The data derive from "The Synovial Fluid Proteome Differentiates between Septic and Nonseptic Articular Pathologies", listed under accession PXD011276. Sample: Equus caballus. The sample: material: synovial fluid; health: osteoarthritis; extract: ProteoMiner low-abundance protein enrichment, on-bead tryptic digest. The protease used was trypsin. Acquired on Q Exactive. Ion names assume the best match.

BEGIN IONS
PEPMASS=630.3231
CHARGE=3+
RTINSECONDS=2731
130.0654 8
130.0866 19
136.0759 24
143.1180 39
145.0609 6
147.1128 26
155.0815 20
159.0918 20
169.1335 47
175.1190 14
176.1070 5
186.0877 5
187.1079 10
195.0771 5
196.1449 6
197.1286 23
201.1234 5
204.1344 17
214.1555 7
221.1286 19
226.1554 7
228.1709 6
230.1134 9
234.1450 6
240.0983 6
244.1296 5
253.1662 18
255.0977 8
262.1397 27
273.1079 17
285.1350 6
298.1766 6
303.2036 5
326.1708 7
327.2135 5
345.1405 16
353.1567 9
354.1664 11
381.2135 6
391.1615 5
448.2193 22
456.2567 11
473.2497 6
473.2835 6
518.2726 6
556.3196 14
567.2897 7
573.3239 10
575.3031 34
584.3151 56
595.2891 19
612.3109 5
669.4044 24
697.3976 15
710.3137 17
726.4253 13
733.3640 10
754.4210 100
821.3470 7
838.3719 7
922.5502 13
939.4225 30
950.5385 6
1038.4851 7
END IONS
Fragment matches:
  130.0866 y1-NH3+
  143.1180 a1+
  147.1128 y1+
  155.0815 internal GP
  159.0918 W immonium
  169.1335 internal PV-CO
  197.1286 internal PV
  201.1234 internal VT
  230.1134 internal TQ
  244.1296 y2-H2O+
  262.1397 y2+
  298.1766 internal PVT
  327.2135 b2+
  345.1405 internal TQD
  391.1615 internal QDF
  448.2193 y3+
  456.2567 b3+
  556.3196 a4+
  567.2897 b4-NH3+
  584.3151 b4+
  595.2891 y4+
  669.4044 a5+
  697.3976 b5+
  710.3137 y5+
  726.4253 a6+
  754.4210 b6+
  821.3470 y6-NH3+
  838.3719 y6+
  922.5502 a8+
  939.4225 y7+
  950.5385 b8+
  1038.4851 y8+
Sequence: [Carbamidomethyl]-LREQLGPVTQDFWDK, probability 70%